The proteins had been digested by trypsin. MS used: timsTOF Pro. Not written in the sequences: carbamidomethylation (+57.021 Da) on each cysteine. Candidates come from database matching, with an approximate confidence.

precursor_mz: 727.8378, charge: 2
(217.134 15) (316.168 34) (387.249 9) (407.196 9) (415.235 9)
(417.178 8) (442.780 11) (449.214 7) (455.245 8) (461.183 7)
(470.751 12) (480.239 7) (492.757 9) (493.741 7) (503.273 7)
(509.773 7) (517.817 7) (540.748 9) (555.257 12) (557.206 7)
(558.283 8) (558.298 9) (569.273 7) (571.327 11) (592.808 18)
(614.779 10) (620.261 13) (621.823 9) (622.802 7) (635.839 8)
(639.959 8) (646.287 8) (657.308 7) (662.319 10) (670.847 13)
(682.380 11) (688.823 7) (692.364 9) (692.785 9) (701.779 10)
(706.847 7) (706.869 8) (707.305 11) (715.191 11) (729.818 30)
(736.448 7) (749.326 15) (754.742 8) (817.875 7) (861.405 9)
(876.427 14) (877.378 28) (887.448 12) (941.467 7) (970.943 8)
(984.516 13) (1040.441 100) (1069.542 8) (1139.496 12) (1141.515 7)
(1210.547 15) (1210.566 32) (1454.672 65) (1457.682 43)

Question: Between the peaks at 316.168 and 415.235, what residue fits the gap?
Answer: The gap amounts to 99.067; the matching residue is valine (V) at residue mass 99.068.

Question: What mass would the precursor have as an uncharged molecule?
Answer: A neutral mass of 1453.661 Da follows from (m/z − 1.00728) × 2.

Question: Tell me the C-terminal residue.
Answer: Arginine, i.e. R.

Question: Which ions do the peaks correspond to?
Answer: 749.33: y6, 877.38: y7, 1040.44: y8, 1210.55: y10, 662.32: y11++, 316.17: b3, 415.24: b4, 217.13: a2, 1454.67: precursor

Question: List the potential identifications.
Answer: MIAVYQDTDGWR
ID confidence: 0.99

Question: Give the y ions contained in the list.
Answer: y6, y7, y8, y10 and y11.

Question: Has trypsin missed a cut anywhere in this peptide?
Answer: The peptide contains none.

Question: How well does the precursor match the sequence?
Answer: Taking 727.8403 as the calculated m/z, the error equals -3.4 ppm.